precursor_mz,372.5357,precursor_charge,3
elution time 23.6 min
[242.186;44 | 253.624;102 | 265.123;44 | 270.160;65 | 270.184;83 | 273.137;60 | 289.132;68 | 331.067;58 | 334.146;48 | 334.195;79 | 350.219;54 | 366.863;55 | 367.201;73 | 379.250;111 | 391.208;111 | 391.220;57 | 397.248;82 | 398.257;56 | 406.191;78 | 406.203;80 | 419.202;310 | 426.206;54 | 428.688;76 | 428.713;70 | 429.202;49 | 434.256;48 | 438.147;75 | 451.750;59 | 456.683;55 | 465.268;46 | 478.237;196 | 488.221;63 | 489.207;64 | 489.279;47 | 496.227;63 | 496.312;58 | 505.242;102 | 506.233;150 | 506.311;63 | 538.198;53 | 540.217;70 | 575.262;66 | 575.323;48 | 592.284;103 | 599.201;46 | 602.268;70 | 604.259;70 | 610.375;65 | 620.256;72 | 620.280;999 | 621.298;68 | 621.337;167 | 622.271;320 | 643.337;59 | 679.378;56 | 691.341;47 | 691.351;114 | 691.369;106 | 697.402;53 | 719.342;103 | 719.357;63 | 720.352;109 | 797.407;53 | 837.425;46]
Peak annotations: 397.248 = y3 +HLK, 610.375 = y5 +NV, 697.402 = y6 +S, 334.195 = y8+++ +RF, 419.202 = b3 +DRF, 506.233 = b4 +S, 253.624 = b4++, 620.280 = b5 +N, 719.342 = b6 +V, 428.713 = b7++ +H, 242.186 = y2-H2O, 679.378 = y6-H2O, 488.221 = b4-H2O, 489.207 = b4-NH3, 602.268 = b5-H2O, 391.208 = a3, 592.284 = a5, 691.351 = a6, 366.863 = parent-NH3+++, 350.219 = int VHL, 367.201 = parent-NH3+++ isotope
Peptide: DRFSNVHLK, probability 0.90
Modifications: none
Formula: C49H78N16O14
Calculated monoisotopic mass: 1114.5883 Da
Error: -2.7 ppm
Intensity explained: 46%
Backbone bonds with an ion: 6 of 8
Source protein: Uncharacterized protein (NEF87_002122, A0ABY6HSK3)
Location: 16-24
Observed mass: 1114.585 Da

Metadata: The origin of the sample is Candidatus Lokiarchaeum ossiferum. Sample details: material: formaldehyde-crosslinked cell lysate; treatment: anti-Lokiactin antibody pull-down; extract: immunoprecipitation, on-bead digest. Digestion was done with trypsin. The instrument in this experiment was timsTOF HT.